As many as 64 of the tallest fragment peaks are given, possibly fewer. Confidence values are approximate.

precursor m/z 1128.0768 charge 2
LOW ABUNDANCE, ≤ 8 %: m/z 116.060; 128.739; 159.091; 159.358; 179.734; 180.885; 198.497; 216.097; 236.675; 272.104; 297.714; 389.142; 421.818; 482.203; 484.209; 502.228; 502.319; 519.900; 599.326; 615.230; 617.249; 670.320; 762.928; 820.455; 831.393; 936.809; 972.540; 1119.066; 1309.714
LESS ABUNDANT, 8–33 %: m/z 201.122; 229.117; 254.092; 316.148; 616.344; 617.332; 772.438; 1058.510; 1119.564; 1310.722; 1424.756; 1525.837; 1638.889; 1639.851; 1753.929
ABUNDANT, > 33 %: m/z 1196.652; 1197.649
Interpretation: DISWDLTNLPQQ[Deamidated]ARPPFQK
Confidence: 0.65
Competing matches: DISWDLTNLPQQARPPFQ[Deamidated]K 0.20; DISWDLTNLPQ[Deamidated]QARPPFQK 0.15
Positional isomers that this scan does not fully resolve.
Measured neutral mass: 2254.139 Da
Labelled peaks (top candidate): y10+ (1197.649), y5+ (616.344), y14+ (1638.889), y13+ (1525.837), a2+ (201.122), y6+ (772.438), b2+ (229.117), b9+ (1058.510), y12+ (1424.756), y11+ (1310.722), b3+ (316.148), y15+ (1753.929), precursor-NH3++ (1119.564), internal SWD (389.142), precursor-H2O++ (1119.066), Imm-W (159.091), b4+ (502.228), y10++ (599.326), b7+ (831.393), y8+ (972.540), b5+ (617.249), internal TN (216.097)

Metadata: Biological source: Homo sapiens. Digestion of the proteins employed trypsin. Fragmentation used: HCD.